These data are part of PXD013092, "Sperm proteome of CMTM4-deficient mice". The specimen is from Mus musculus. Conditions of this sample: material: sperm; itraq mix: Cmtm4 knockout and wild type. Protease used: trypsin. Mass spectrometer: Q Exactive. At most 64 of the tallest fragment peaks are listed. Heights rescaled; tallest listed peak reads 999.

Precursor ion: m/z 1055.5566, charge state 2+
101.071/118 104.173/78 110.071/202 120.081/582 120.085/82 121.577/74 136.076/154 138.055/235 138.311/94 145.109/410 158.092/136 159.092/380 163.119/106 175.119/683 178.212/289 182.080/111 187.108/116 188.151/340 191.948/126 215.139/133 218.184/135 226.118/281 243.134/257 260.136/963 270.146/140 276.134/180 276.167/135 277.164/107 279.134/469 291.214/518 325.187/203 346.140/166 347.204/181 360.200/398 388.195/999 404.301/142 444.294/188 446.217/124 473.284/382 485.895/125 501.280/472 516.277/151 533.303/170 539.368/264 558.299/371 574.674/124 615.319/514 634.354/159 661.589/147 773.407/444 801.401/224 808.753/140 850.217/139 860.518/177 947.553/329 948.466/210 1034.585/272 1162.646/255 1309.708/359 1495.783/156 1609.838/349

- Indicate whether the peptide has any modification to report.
  Yes - an iTRAQ 4-plex tag on the N-terminus.

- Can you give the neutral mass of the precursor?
  The value is 2109.099 Da, the product of (m/z − 1.00728) and 2.

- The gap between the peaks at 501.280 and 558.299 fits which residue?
  It works out to 57.019, which fits glycine (G) (residue mass 57.021).

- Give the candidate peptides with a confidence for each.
  (itraq4)-DQLGGWFQSSLLTSVATR [99%]

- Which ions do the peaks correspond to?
  101.07 -> imm Q, 120.08 -> imm F, 145.11 -> tag ion, 158.09 -> y1-NH3, 159.09 -> imm W, 175.12 -> y1, 187.11 -> internal-SV, 215.14 -> internal-LT, 260.14 -> b1, 276.13 -> internal-FQ, 276.17 -> y2, 347.20 -> y3, 360.20 -> a2, 388.20 -> b2, 473.28 -> a3, 501.28 -> b3, 516.28 -> y5-NH3, 533.30 -> y5, 558.30 -> b4, 615.32 -> b5, 634.35 -> y6, 773.41 -> a6, 801.40 -> b6, 860.52 -> y8, 947.55 -> y9, 948.47 -> b7, 1034.59 -> y10, 1162.65 -> y11, 1309.71 -> y12, 1495.78 -> y13, 1609.84 -> y15

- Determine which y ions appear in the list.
  y1, y2, y3, y5, y6, y8, y9, y10, y11, y12, y13 and y15.

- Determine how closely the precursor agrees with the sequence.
  +0.5 ppm, based on a calculated m/z of 1055.5561.

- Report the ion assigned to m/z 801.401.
  Peak m/z 801.401 -> b6: the first 6 residues (DQLGGW), charge 1+.

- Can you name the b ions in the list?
  b1, b2, b3, b4, b5, b6 and b7.